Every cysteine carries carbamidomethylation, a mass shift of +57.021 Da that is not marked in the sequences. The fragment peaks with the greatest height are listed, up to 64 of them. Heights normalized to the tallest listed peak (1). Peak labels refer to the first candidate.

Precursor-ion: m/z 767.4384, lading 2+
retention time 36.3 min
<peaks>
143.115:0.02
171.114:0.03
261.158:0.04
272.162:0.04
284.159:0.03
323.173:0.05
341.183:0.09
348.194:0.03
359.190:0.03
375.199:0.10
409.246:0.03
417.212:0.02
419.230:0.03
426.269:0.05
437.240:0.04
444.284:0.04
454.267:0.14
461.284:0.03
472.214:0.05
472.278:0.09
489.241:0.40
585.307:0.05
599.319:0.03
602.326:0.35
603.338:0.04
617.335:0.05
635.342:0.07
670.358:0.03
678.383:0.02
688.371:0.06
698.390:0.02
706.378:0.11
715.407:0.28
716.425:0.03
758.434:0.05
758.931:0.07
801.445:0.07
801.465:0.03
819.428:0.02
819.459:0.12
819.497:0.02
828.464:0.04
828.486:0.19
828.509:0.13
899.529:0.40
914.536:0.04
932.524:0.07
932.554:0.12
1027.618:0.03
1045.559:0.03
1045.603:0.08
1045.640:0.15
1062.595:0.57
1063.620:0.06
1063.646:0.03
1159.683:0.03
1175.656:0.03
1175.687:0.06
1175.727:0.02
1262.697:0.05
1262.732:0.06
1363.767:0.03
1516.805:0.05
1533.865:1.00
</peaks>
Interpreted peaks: 143.115 [a2]; 171.114 [b2]; 261.158 [y2]; 272.162 [b3]; 341.183 [b4-H2O]; 348.194 [internal-LYA]; 359.190 [b4]; 375.199 [y3]; 444.284 [a5]; 454.267 [b5-H2O]; 472.214 [y4-NH3]; 472.278 [b5]; 489.241 [y4]; 585.307 [y5-NH3]; 602.326 [y5]; 617.335 [b6-H2O]; 635.342 [b6]; 678.383 [a7]; 688.371 [b7-H2O]; 698.390 [y6-NH3]; 706.378 [b7]; 715.407 [y6]; 758.434 [parent-H2O++]; 758.931 [parent-NH3++]; 801.445 [b8-H2O]; 819.459 [b8]; 828.486 [y7]; 899.529 [y8]; 914.536 [b9-H2O]; 932.554 [b9]; 1027.618 [b10-H2O]; 1045.559 [y9-NH3]; 1045.640 [b10]; 1062.595 [y9]; 1159.683 [b11]; 1175.687 [y10]; 1262.697 [y11]; 1363.767 [y12]; 1533.865 [parent]
Hits:
* GLTSLYALILNNNK, probability 0.99
Mods: none | Elemental formula: C69H116N18O21 | Mass error: +3.9 ppm | Share of listed intensity explained: 83% | Bonds covered: 11 of 13 | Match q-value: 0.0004 | Precursor neutral mass: 1532.862 Da

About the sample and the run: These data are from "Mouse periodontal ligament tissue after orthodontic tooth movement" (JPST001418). Sample species: Mus musculus. The proteins had been digested by trypsin. Mass spectrometer used: TripleTOF 5600.